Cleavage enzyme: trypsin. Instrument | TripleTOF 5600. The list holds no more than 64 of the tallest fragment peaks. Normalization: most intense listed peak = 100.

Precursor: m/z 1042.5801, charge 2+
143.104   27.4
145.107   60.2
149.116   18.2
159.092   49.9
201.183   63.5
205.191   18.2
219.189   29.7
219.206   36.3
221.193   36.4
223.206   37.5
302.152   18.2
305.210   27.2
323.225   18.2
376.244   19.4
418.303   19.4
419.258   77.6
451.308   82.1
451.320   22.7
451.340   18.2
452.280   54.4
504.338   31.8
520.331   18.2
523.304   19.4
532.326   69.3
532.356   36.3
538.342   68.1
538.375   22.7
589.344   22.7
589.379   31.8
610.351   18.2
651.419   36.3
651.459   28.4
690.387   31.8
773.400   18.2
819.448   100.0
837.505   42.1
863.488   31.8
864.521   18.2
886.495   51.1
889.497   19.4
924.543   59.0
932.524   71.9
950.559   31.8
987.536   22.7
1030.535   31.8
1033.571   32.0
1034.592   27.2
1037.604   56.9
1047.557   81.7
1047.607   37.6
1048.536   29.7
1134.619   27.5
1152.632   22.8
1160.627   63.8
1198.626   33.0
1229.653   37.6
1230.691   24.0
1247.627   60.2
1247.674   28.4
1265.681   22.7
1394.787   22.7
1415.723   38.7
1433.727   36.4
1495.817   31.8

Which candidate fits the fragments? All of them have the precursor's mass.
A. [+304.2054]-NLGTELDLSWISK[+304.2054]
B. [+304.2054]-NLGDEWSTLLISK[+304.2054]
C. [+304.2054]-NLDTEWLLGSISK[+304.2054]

It is A, [+304.2054]-NLGTELDLSWISK[+304.2054].

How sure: 0.90
Peak assignments: b_5 (819.448), b_7 (1047.557), b_1 (419.258), b_6 (932.524), y_2 (538.342), b_8 (1160.627), y_5 (924.543), imm W (159.092), y_4 (837.505), b_10-H2O (1415.723), b_9-H2O (1229.653), parent-H2O++ (1033.571), a_2 (504.338), b_7-NH3 (1030.535), y_10 (1495.817), b_9 (1247.674), cleaved tag (305.210), y_1 (451.320), y_9 (1394.787), y_2-H2O (520.331)